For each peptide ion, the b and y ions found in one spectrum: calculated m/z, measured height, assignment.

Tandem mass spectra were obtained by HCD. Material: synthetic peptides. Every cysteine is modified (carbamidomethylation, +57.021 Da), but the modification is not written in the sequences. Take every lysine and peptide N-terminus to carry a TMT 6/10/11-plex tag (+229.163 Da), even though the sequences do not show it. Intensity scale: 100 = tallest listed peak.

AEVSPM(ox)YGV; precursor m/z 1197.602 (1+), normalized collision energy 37
BEGIN PEAKS
301.207;23 b1
338.171;5 y3
430.250;100 b2
485.206;1 y4
529.318;51 b3
582.259;3 y5
616.350;51 b4
713.403;4 b5
860.439;1 b6
END PEAKS

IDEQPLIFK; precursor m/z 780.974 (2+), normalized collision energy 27
BEGIN PEAKS
343.254;58 b1
376.276;55 y1
458.281;88 b2
523.344;57 y2
587.324;45 b3
636.428;21 y3
715.382;98 b4
749.512;23 y4
846.565;100 y5
925.519;26 b6
974.624;22 y6
1038.603;30 b7
1103.666;41 y7
1185.672;19 b8
1218.693;28 y8
END PEAKS

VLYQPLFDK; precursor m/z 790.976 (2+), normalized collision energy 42
BEGIN PEAKS
329.239;100 b1
376.276;67 y1
442.323;59 b2
491.303;13 y2
605.386;24 b3
638.371;11 y3
733.445;16 b4
751.455;4 y4
830.497;2 b5
848.508;23 y5
943.581;2 b6
976.567;1 y6
1139.630;1 y7
1252.714;1 y8
END PEAKS

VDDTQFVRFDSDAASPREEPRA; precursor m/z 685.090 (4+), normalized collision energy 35
BEGIN PEAKS
329.239;5 b1
343.209;100 y3
427.728;5 y7++
444.266;14 b2
506.762;14 y9++
542.281;68 y10++
559.292;41 b3
595.822;5 b8++
601.294;5 y5
643.310;18 y12++
660.340;9 b4
700.824;5 y13++
713.022;5 b17+++
726.870;23 b10++
727.022;32 y19+++
756.036;9 b18+++
765.365;9 y20+++
774.358;9 y14++
788.399;14 b5
799.050;64 b19+++
803.707;5 y21+++
827.899;64 b12++
863.418;14 b13++
898.936;9 b14++
935.467;5 b6
942.452;5 b15++
END PEAKS